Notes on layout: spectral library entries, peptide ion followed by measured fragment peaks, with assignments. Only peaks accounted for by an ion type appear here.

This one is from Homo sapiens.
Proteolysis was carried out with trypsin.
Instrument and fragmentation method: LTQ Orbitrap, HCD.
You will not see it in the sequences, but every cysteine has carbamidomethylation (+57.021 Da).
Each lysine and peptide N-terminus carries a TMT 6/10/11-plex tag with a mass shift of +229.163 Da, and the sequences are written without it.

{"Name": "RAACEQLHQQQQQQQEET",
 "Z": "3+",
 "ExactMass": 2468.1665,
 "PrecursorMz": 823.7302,
 "mz_values": [101.071, 102.054, 110.071, 120.065, 231.097, 385.183, 473.242, 529.783, 598.310, 662.340, 726.370, 790.400, 845.920, 854.429, 909.944, 918.460, 927.458, 973.975, 982.493, 1030.566, 1058.559, 1195.620],
 "intensity_values": [25, 28, 29, 36, 51, 29, 54, 42, 100, 81, 98, 99, 24, 83, 14, 60, 23, 29, 55, 25, 30, 34],
 "ion": ["imm(Q)", "y1-H2O", "imm(H)", "y1", "y2-H2O", "int(QQQ)", "b6++", "b7++", "b8++", "b9++", "b10++", "b11++", "b12-NH3++", "b12++", "b13-NH3++", "b13++", "b6-H2O", "b14-NH3++", "b14++", "a7", "b7", "b8"]}
Match confidence: 0.99